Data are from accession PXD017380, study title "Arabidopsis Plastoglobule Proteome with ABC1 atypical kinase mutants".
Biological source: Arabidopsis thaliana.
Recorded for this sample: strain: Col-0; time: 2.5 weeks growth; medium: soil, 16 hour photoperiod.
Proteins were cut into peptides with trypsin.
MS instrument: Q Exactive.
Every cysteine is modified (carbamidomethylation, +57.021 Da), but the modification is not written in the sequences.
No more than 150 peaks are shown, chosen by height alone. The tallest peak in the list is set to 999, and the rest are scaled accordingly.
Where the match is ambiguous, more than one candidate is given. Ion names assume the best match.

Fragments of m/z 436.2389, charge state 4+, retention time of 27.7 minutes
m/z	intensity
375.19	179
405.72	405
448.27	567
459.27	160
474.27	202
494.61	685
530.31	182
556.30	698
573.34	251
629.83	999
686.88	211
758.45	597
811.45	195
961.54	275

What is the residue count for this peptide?
The peptide is 15 residues long.

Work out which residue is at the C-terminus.
R = arginine.

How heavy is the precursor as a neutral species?
(m/z − 1.00728) × 4 = 1740.926 Da.

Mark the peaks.
375.19 (y3) | 448.27 (y8²⁺) | 474.27 (y4) | 556.30 (y10²⁺) | 573.34 (y5) | 629.83 (y11²⁺) | 758.45 (y7)

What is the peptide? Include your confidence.
LEQLFSEHGKVVEAR (confident)

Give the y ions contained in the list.
y3, y4, y5, y7, y8, y10 and y11.